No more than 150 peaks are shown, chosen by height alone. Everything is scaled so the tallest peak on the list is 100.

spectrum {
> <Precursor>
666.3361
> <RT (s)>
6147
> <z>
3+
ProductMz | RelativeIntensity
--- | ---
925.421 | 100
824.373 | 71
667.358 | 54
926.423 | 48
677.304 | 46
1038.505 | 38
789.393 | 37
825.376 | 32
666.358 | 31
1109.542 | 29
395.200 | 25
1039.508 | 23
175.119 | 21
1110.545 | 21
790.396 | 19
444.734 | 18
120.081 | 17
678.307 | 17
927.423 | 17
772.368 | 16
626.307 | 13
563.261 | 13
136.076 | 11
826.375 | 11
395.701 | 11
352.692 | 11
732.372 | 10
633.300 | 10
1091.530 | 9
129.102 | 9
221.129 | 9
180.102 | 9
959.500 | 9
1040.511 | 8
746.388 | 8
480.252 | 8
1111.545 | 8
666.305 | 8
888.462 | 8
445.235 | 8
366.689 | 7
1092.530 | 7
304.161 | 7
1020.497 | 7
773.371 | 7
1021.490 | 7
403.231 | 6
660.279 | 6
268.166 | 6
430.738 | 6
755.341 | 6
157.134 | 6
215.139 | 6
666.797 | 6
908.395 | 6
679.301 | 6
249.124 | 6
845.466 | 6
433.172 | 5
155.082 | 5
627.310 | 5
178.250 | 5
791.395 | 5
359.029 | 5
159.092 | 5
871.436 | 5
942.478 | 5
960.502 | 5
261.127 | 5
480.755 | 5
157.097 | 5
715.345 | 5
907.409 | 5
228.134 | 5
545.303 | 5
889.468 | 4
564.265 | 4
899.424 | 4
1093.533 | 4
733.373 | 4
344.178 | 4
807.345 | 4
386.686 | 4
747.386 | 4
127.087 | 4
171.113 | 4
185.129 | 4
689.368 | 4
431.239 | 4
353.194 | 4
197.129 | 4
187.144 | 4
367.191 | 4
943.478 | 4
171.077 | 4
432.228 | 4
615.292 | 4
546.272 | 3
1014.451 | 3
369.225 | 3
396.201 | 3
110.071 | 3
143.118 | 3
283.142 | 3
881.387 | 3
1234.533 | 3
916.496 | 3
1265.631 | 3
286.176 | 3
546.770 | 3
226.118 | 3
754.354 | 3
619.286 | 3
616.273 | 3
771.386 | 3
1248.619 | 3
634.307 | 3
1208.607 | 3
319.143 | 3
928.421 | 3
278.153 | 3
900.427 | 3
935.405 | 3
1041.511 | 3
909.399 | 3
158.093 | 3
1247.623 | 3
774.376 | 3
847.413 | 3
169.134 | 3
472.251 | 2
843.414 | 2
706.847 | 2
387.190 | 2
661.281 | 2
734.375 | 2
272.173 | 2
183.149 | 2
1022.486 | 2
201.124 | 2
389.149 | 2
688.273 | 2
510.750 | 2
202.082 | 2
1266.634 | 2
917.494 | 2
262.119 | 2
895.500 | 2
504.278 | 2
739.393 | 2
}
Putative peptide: (carb)-IM(ox)KSNVGVALTFNC(cam)VER - leaning, 65% or IM(ox)K(carb)SNVGVALTFNC(cam)VER - doubtful, 25%
These differ only in where the modification sits.
Species: Homo sapiens
Ions assigned under the best match:
m/z 120.08: imm F
m/z 129.10: a1
m/z 143.12: int(VA-CO)
m/z 157.10: b1
m/z 157.13: int(AL-CO)
m/z 158.09: y1-NH3
m/z 171.11: int(VA)
m/z 175.12: y1
m/z 185.13: int(AL)
m/z 187.14: int(LT-CO)
m/z 197.13: int(LT-H2O)
m/z 202.08: int(SN)
m/z 215.14: int(LT)
m/z 221.13: int(TF-CO)
m/z 228.13: int(GVA)
m/z 249.12: int(TF)
m/z 262.12: int(FN)
m/z 268.17: int(ALT-H2O)
m/z 286.18: int(ALT)
m/z 304.16: y2
m/z 366.69: b6^2
m/z 367.19: b6^2 13C
m/z 386.69: b7-NH3^2
m/z 387.19: b7-NH3^2 13C
m/z 389.15: int(C(cam)VE)
m/z 395.20: b7^2
m/z 395.70: b7^2 13C
m/z 396.20: b7^2 13C2
m/z 403.23: y3
m/z 432.23: b3
m/z 444.73: b8^2
m/z 445.24: b8^2 13C
m/z 480.25: b9^2
m/z 480.76: b9^2 13C
m/z 510.75: y8-H2O^2
m/z 546.27: y9-H2O^2
m/z 546.77: y9-H2O^2 13C
m/z 563.26: y4
m/z 564.27: y4 13C
m/z 615.29: b5-H2O
m/z 616.27: b5-NH3
m/z 633.30: b5
m/z 634.31: b5 13C
m/z 660.28: y5-NH3
m/z 661.28: y5-NH3 13C
m/z 677.30: y5
m/z 678.31: y5 13C
m/z 715.35: b6-NH3
m/z 732.37: b6
m/z 733.37: b6 13C
m/z 734.38: b6 13C2
m/z 771.39: b7-H2O
m/z 772.37: b7-NH3
m/z 773.37: b7-NH3 13C
m/z 774.38: b7-NH3 13C2
m/z 789.39: b7
m/z 790.40: b7 13C
m/z 791.40: b7 13C2
m/z 807.35: y6-NH3
m/z 824.37: y6
m/z 825.38: y6 13C
m/z 826.38: y6 13C2
m/z 871.44: b8-NH3
m/z 888.46: b8
m/z 889.47: b8 13C
m/z 895.50: b9-CH4SO
m/z 907.41: y7-H2O
m/z 908.40: y7-NH3
m/z 909.40: y7-NH3 13C
m/z 925.42: y7
m/z 926.42: y7 13C
m/z 927.42: y7 13C2
m/z 928.42: y7 13C3
m/z 942.48: b9-NH3
m/z 943.48: b9-NH3 13C
m/z 959.50: b9
m/z 960.50: b9 13C
m/z 1020.50: y8-H2O
m/z 1038.51: y8
m/z 1039.51: y8 13C
m/z 1040.51: y8 13C2
m/z 1041.51: y8 13C3
m/z 1091.53: y9-H2O
m/z 1092.53: y9-H2O 13C
m/z 1093.53: y9-H2O 13C2
m/z 1109.54: y9
m/z 1110.55: y9 13C
m/z 1111.55: y9 13C2
m/z 1208.61: y10
m/z 1247.62: y11-H2O
m/z 1248.62: y11-H2O 13C
m/z 1265.63: y11
m/z 1266.63: y11 13C

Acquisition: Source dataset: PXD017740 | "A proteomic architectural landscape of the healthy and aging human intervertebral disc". The sample was taken from Homo sapiens. Pulverised disc tissue extracted with 4M GuHCl, ethanol precipitated, reduced/alkylated, trypsin/LysC digested, high-pH reversed-phase fractionated into 4 fractions; nanoLC C18 50 cm, Orbitrap Fusion Lumos, positive DDA, HCD, label-free MaxQuant LFQ. The proteins underwent trypsin digestion. Note that the data were acquired on Orbitrap Fusion Lumos with HCD fragmentation.